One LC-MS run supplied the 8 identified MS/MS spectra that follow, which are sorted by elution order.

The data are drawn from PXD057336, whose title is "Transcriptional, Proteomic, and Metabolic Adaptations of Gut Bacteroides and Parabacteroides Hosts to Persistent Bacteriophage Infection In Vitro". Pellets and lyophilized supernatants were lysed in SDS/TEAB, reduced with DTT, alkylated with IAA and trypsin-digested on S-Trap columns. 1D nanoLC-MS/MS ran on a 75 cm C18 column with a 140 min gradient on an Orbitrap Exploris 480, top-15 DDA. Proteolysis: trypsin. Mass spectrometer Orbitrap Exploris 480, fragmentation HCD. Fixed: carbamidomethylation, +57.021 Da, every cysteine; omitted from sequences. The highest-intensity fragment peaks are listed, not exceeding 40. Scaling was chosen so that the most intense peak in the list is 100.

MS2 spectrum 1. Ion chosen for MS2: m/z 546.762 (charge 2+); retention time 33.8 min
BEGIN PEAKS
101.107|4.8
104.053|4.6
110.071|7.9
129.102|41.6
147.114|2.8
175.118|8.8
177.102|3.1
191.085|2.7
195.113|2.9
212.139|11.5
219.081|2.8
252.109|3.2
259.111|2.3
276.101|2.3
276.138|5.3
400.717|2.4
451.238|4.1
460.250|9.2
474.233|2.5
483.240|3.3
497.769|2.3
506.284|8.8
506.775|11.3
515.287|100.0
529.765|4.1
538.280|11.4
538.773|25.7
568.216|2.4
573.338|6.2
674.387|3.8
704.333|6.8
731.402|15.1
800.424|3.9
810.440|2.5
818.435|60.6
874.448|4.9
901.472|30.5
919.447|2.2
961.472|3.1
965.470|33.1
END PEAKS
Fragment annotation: 147.11 (y(1)+ +K), 704.33 (y(6)+), 874.45 (y(8)+ +GI), 961.47 (y(9)+ +S), 219.08 (b(2)+ +MS), 276.10 (b(3)+ +G), 129.10 (y(1)-H2O+), 191.09 (a(2)+), 101.11 (imm(K)), 104.05 (imm(M)), 110.07 (imm(H))
Peptide: MSGIATM[Oxidation]THK
Estimated confidence: 90%
Share of listed intensity explained: 18%; Backbone bonds with an ion: 5 of 9; Order not shown by the fragments: A5-H9
Likely co-fragmented peptide: KM[Oxidation]SGTIGVER/2 at m/z 547.29, with 175.12 (y(1)+), 276.14 (b(2)+), 460.25 (y(4)+), 573.34 (y(5)+), 674.39 (y(6)+), 731.40 (y(7)+), 818.44 (y(8)+), 965.47 (y(9)+)

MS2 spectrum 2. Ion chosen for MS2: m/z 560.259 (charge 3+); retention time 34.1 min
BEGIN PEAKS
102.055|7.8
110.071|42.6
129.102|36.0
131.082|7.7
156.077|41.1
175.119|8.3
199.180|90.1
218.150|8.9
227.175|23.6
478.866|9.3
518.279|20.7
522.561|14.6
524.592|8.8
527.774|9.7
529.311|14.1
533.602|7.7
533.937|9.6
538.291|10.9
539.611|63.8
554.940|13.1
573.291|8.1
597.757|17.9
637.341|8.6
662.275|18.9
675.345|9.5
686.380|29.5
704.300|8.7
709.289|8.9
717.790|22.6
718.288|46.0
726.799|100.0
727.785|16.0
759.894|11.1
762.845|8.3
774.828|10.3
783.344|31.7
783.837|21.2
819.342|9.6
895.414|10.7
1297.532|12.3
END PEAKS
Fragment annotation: 156.08 (y(1)+ +H), 597.76 (y(9)++), 662.28 (y(10)++ +E), 726.80 (y(11)++ +E), 783.34 (y(12)++ +I), 522.56 (y(12)+++), 227.18 (b(2)+ +LI), 717.79 (y(11)-H2O++), 718.29 (y(11)-NH3++), 774.83 (y(12)-NH3++), 199.18 (a(2)+), 102.06 (imm(E)), 110.07 (imm(H))
Peptide: LIEEHQRMEENNH
Estimated confidence: 90%
Share of listed intensity explained: 54%; Backbone bonds with an ion: 5 of 12; Order not shown by the fragments: H5-N12

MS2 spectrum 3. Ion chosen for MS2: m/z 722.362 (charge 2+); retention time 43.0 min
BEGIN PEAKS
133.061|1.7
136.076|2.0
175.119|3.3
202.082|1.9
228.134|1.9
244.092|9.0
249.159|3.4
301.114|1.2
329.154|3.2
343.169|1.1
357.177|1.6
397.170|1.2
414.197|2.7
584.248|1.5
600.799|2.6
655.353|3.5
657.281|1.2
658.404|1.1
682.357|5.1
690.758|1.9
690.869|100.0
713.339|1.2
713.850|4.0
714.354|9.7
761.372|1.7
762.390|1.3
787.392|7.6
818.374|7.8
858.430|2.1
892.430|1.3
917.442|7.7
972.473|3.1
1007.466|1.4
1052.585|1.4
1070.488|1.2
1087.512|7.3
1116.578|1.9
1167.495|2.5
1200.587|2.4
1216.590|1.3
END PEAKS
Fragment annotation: 175.12 (y(1)+ +R), 818.37 (y(7)+), 917.44 (y(8)+ +V), 1216.59 (y(11)+ +EGI), 228.13 (b(2)+ +IN), 357.18 (b(3)+ +E), 414.20 (b(4)+ +G), 397.17 (b(4)-NH3+), 713.85 (precursor-NH3++)
Peptide: INEGIVGSNQQER
Estimated confidence: 90%
Share of listed intensity explained: 14%; Backbone bonds with an ion: 6 of 12; Order not shown by the fragments: I1-N2, G7-E12

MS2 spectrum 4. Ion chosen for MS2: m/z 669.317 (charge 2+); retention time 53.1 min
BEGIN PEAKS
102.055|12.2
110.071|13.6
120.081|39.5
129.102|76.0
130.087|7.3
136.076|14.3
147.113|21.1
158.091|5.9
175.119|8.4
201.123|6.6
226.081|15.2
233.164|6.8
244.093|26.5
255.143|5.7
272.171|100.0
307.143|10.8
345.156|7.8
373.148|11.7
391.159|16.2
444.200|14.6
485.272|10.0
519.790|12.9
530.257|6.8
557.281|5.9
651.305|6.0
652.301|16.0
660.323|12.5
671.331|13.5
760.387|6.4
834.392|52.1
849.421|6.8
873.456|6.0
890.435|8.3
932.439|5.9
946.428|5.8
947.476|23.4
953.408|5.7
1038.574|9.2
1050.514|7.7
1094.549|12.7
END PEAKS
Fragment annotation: 147.11 (y(1)+ +K), 307.14 (y(2)+ +C), 444.20 (y(3)+ +H), 557.28 (y(4)+ +L), 671.33 (y(5)+ +N), 834.39 (y(6)+ +Y), 947.48 (y(7)+ +I), 1094.55 (y(8)+ +F), 244.09 (b(2)+ +EN), 391.16 (b(3)+ +F), 129.10 (y(1)-H2O+), 130.09 (y(1)-NH3+), 226.08 (b(2)-H2O+), 373.15 (b(3)-H2O+), 102.06 (a(1)+), 110.07 (imm(H)), 120.08 (imm(F)), 136.08 (imm(Y))
Peptide: ENFIYNLHCK
Estimated confidence: 99%
Share of listed intensity explained: 59%; Backbone bonds with an ion: 8 of 9; Order not shown by the fragments: E1-N2

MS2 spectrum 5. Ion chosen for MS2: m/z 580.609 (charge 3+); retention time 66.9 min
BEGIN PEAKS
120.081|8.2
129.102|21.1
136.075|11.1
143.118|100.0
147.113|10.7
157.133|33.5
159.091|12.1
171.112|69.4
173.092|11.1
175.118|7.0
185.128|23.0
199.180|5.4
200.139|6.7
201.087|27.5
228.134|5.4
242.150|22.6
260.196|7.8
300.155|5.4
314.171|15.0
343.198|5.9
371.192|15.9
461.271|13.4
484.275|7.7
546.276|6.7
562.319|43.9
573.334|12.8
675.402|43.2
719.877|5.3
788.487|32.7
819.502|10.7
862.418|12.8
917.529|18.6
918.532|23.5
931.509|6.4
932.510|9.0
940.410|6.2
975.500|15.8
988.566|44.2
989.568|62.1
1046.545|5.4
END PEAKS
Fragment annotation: 175.12 (y(1)+ +R), 546.28 (y(4)+ +FSH), 940.41 (y(7)+ +SCF), 185.13 (b(2)+ +IA), 484.28 (b(5)+ +ALD), 157.13 (a(2)+), 120.08 (imm(F))
Peptide: IAALDTNTSCFFSHR
Estimated confidence: 90%
Share of listed intensity explained: 11%; Backbone bonds with an ion: 5 of 14; Order not shown by the fragments: I1-A2, A3-D5, T6-T8, S9-F11, F12-H14
Likely co-fragmented peptide: AVAELITSNLK/2 at m/z 579.84, with 147.11 (y(1)+), 171.11 (b(2)+), 242.15 (b(3)+), 260.20 (y(2)+), 371.19 (b(4)+), 461.27 (y(4)+), 562.32 (y(5)+), 675.40 (y(6)+), 788.49 (y(7)+), 917.53 (y(8)+), 988.57 (y(9)+)

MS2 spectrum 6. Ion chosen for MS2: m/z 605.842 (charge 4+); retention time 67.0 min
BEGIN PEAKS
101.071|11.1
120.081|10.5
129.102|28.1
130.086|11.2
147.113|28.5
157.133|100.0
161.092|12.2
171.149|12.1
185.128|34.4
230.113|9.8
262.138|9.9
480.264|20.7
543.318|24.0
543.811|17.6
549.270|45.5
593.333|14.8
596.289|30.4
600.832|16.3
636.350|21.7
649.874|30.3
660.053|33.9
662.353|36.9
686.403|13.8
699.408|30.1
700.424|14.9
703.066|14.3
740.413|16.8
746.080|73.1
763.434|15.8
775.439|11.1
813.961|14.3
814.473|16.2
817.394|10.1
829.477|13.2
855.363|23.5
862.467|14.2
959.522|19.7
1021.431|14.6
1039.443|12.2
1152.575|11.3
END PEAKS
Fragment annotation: 147.11 (y(1)+ +K), 829.48 (y(8)+), 543.32 (y(11)++ +AGK), 660.05 (y(19)+++), 703.07 (y(20)+++ +E), 746.08 (y(21)+++ +E), 185.13 (b(2)+ +AI), 129.10 (y(1)-H2O+), 130.09 (y(1)-NH3+), 157.13 (a(2)+), 101.07 (imm(Q))
Peptide: AIEEPLREIVANAGKEGAVVVQK
Estimated confidence: 90%
Share of listed intensity explained: 41%; Backbone bonds with an ion: 6 of 22; Order not shown by the fragments: A1-I2, P5-N12, A13-K15, E16-Q22
Likely co-fragmented peptide: VVEHECTPSILGMVDK/3 at m/z 605.29, with 262.14 (y(2)+), 549.27 (y(5)+), 662.35 (y(6)+), 775.44 (y(7)+), 855.36 (b(7)+), 862.47 (y(8)+), 959.52 (y(9)+), 1039.44 (b(9)+)

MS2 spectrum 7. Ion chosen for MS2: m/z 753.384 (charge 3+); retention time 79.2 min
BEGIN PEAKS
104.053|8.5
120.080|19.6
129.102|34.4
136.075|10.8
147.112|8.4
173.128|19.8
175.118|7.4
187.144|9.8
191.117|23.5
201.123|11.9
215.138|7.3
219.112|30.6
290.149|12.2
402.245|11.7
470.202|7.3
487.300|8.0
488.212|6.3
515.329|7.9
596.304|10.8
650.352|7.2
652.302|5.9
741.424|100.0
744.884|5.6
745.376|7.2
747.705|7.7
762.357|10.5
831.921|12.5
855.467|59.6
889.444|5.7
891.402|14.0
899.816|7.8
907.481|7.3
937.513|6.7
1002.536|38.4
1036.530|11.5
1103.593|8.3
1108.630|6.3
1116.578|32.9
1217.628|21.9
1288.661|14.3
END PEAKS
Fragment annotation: 147.11 (y(1)+ +K), 650.35 (y(6)+), 907.48 (y(8)+ +EK), 1036.53 (y(9)+ +E), 831.92 (y(14)++), 889.44 (y(15)++ +D), 596.30 (b(5)+), 129.10 (y(1)-H2O+), 747.71 (precursor-NH3+++), 136.08 (imm(Y))
Peptide: [Gln->pyro-Glu]-QLKQDPWETIEEKYPVGSK
Estimated confidence: 90%
Share of listed intensity explained: 18%; Backbone bonds with an ion: 6 of 18; Order not shown by the fragments: Q1-Q4, P6-I10, E12-K13, Y14-S18
Likely co-fragmented peptide: AFATNFNPEINIR/2 at m/z 753.89, with 175.12 (y(1)+), 219.11 (b(2)+), 290.15 (b(3)+), 402.25 (y(3)+), 515.33 (y(4)+), 741.42 (y(6)+), 855.47 (y(7)+), 1002.54 (y(8)+), 1116.58 (y(9)+), 1217.63 (y(10)+), 1288.66 (y(11)+)

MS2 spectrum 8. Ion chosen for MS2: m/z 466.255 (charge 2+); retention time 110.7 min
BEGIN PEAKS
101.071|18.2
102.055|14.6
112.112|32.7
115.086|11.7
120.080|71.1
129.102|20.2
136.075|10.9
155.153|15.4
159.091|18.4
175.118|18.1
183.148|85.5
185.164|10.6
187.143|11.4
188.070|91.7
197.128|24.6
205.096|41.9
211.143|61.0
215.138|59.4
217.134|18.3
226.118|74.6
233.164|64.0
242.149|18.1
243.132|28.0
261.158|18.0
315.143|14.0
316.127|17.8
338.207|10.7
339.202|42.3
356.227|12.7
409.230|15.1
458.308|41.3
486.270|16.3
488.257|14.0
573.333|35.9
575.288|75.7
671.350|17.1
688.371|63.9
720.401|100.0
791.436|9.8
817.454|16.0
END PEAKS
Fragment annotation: 205.10 (y(1)+ +W), 671.35 (y(5)+), 261.16 (b(2)+ +FL), 486.27 (b(4)+ +PQ), 315.14 (y(2)-H2O+), 316.13 (y(2)-NH3+), 233.16 (a(2)+), 101.07 (imm(Q)), 120.08 (imm(F)), 159.09 (imm(W))
Peptide: FLPQLQW
Estimated confidence: 90%
Share of listed intensity explained: 22%; Backbone bonds with an ion: 3 of 6; Order not shown by the fragments: F1-L2, P3-Q4, L5-Q6